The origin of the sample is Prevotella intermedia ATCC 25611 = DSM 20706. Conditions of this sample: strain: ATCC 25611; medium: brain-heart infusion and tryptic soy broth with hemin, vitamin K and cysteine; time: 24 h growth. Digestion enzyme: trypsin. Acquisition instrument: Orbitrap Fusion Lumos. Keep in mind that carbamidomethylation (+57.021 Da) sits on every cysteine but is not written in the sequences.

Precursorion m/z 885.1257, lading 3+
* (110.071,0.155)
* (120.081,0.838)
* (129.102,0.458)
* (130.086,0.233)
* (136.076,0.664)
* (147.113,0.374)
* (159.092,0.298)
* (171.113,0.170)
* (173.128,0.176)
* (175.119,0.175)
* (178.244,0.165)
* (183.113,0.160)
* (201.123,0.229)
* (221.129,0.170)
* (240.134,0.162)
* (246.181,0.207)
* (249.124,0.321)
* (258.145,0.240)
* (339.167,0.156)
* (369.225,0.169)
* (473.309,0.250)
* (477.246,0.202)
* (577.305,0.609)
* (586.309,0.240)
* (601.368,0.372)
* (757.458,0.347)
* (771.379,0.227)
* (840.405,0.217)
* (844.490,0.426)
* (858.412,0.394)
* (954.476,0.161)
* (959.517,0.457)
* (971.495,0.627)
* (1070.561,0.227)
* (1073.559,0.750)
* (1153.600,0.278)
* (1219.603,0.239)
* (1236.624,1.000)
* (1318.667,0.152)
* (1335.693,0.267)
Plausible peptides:
1. WNEKNVSIVTFVYNDSGVQQVVK	99%
Formula: C120H185N31O37; Theoretical neutral mass: 2652.3548 Da; Error: +0.2 ppm; Backbone bonds with an ion: 16 of 22; Order taken from the database: W1-V6, G17-V18
Annotation: y1 = 147.11, y2 = 246.18, y3++ = 173.13, y4 = 473.31, y5 = 601.37, y7 = 757.46, y8 = 844.49, y9 = 959.52, y10 = 1073.56, y11 = 1236.62, y12 = 1335.69, b6 = 771.38, b7 = 858.41, b8 = 971.50, b9 = 1070.56, b10++ = 586.31, y1-H2O = 129.10, y1-NH3 = 130.09, y11-NH3 = 1219.60, b7-H2O = 840.41, b8-NH3 = 954.48, b8-H2O++ = 477.25, b10-H2O = 1153.60, b10-H2O++ = 577.31, int SI-H2O = 183.11, int SI = 201.12, int TF-CO = 221.13, int EK-H2O = 240.13, int TF = 249.12, int EK = 258.15, Imm-F = 120.08, Imm-Y = 136.08, Imm-W = 159.09